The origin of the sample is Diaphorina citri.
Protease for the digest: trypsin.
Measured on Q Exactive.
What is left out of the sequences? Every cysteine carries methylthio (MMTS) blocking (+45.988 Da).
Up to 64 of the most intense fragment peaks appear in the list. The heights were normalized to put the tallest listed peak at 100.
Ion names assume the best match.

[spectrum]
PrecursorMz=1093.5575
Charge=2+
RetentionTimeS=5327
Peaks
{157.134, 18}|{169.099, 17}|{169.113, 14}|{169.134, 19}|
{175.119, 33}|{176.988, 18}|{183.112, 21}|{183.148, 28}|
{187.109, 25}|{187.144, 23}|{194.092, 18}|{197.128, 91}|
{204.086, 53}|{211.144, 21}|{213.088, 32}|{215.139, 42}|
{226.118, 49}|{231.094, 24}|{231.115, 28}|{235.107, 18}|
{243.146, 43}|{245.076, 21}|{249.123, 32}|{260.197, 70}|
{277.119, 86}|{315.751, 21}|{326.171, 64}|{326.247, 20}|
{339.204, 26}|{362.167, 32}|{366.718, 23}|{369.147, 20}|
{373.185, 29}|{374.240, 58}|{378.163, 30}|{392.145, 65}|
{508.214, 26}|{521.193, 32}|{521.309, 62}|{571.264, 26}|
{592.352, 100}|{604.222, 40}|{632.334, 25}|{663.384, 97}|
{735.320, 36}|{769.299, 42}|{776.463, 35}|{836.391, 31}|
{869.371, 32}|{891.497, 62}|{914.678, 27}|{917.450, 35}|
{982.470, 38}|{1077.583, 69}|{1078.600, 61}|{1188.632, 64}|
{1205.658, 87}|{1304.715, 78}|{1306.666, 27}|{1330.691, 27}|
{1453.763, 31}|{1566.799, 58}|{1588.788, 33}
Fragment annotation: 169.10 int SV-H2O; 187.11 int SV; 187.14 a2; 197.13 b2-H2O; 215.14 b2; 243.15 int NK; 245.08 int ED; 249.12 int EF-CO; 260.20 y2; 277.12 int EF; 326.17 b3-H2O; 374.24 y3; 378.16 int TEF; 392.15 int FED; 521.31 y4; 592.35 y5; 663.38 y6; 735.32 b6; 776.46 y7; 891.50 y8; 1077.58 y10; 1188.63 y11-NH3; 1205.66 y11; 1304.72 y12; 1566.80 y14
Putative peptide: ITEFEDFVQSVDIAAFNKI, 0.99
Modifications: none; Elemental formula: C101H152N22O32; Theoretical neutral mass: 2185.0943 Da; Intensity explained: 56%; Backbone bonds with an ion: 13 of 18; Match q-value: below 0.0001; Organism: Diaphorina citri; Order taken from the database: I1-T2, E3-E5, S10-V11, K18-I19